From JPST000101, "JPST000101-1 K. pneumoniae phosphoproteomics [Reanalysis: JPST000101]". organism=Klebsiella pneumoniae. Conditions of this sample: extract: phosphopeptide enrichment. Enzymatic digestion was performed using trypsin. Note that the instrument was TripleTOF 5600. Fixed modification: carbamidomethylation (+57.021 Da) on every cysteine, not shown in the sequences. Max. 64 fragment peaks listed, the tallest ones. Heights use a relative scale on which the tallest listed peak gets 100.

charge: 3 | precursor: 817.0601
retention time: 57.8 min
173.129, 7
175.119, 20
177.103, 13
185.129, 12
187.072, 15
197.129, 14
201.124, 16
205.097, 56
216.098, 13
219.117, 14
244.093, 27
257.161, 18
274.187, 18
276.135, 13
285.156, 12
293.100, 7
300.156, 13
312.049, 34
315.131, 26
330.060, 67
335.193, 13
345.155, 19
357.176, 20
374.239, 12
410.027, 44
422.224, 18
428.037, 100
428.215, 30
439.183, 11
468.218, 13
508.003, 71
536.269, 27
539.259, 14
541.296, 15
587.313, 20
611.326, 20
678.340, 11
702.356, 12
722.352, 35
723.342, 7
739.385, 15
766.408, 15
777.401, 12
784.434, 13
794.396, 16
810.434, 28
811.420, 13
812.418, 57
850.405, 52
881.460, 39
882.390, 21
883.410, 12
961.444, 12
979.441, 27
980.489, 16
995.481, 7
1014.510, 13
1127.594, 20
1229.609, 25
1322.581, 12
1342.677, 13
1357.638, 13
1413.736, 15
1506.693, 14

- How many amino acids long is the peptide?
  24 amino acid residues.

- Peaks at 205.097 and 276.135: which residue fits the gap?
  Gap 71.038: alanine (A), residue mass 71.037.

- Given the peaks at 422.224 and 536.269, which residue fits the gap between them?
  For a gap of 114.045, the match is asparagine (N), with residue mass 114.043.

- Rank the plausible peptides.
  FGASISGSHVAIDDIEGAWNSSTK
Confidence: 99%

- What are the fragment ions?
  b2 = 205.097, y8 = 850.405, y6 = 722.352, y5 = 536.269, y9 = 979.441, b12 = 1127.594, b4-H2O = 345.155, y4 = 422.224, y15-H2O^2+ = 794.396, y14 = 1506.693, b14 = 1357.638, b3 = 276.135, GAS internal = 216.098, a2 = 177.103, b11 = 1014.510, y3 = 335.193, y12 = 1322.581, y9-H2O = 961.444
Further peaks fit a co-eluting peptide: IADQLIVGGGIANTFVAAQGHNVGK/3 at m/z 817.44, with b2 = 185.129, b3 = 300.156, b4 = 428.215, b5 = 541.296, y6 = 611.326, y7 = 739.385, y9 = 881.460